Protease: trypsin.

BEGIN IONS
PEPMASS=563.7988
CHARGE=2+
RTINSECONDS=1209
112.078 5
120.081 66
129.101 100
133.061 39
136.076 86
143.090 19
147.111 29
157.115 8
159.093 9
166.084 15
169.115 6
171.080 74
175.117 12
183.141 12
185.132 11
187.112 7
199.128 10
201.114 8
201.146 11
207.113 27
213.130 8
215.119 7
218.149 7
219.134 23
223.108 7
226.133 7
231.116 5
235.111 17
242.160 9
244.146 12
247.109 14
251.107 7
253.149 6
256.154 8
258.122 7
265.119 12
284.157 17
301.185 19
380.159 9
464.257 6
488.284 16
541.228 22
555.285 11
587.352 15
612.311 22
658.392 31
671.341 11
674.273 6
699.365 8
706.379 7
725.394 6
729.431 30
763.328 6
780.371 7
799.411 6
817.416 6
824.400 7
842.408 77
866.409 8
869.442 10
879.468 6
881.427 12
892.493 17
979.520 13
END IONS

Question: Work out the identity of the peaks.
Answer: 147.111 is y1, 218.149 is y2, 488.284 is y5, 587.352 is y6, 658.392 is y7, 729.431 is y8, 892.493 is y9, 979.520 is y10, 235.111 is b2, 380.159 is b3-H2O, 207.113 is a2, 555.285 is p-NH3++, 120.081 is imm F, 136.076 is imm Y

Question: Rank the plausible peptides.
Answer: FSYAAVGNVAK [99%]

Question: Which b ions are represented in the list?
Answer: b2.

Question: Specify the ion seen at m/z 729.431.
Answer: The ion at m/z 729.431 is y8, corresponding to the last 8 residues (AAVGNVAK), charge 1+.

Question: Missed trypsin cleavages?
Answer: The peptide contains none.

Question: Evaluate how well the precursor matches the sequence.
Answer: By calculation the m/z is 563.7982, which means an error of +1.1 ppm.